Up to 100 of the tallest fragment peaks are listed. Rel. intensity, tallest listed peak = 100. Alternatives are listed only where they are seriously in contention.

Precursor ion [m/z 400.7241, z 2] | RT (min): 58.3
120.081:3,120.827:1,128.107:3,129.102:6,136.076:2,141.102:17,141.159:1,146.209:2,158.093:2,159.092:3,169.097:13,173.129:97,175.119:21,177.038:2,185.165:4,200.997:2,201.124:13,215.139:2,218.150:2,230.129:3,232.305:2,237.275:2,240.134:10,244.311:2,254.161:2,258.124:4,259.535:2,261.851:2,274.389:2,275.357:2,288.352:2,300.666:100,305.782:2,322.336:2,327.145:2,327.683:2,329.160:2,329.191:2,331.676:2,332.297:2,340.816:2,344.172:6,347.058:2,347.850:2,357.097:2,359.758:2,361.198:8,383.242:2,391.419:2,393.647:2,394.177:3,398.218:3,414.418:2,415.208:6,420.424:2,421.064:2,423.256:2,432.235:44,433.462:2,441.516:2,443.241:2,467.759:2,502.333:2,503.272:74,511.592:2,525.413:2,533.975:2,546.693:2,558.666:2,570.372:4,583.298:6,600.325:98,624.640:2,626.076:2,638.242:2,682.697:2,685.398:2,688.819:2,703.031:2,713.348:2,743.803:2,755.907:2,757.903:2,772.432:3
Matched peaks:
141.102 PA-CO internal
158.093 y1-NH3
159.092 imm. W
169.097 PA internal
173.129 a2
175.119 y1
201.124 b2
230.129 AW-CO internal
240.134 PAA internal
258.124 AW internal
300.666 y5 2+
329.160 AAW internal
344.172 y2-NH3
361.198 y2
415.208 y3-NH3
432.235 y3
503.272 y4
583.298 y5-NH3
600.325 y5
Peptide: SLPAAWR (prob. 99%)
PTMs: none
Molecular formula: C37H57N11O9
Precursor mass error: -0.5 ppm
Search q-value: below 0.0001
Source protein: Metal-dependent protein hydrolase (CHLRE_02g118900v5, A0A2K3E3H5)
Position in protein: 276-282

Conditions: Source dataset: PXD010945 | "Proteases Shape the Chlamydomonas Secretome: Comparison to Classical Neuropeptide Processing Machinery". This sample is of Chlamydomonas reinhardtii origin. The sample: material: soluble secretome of mating gametes; extract: SDS-PAGE gel slice, tryptic digest. Digestion was done with trypsin. Instrument used: Orbitrap Fusion.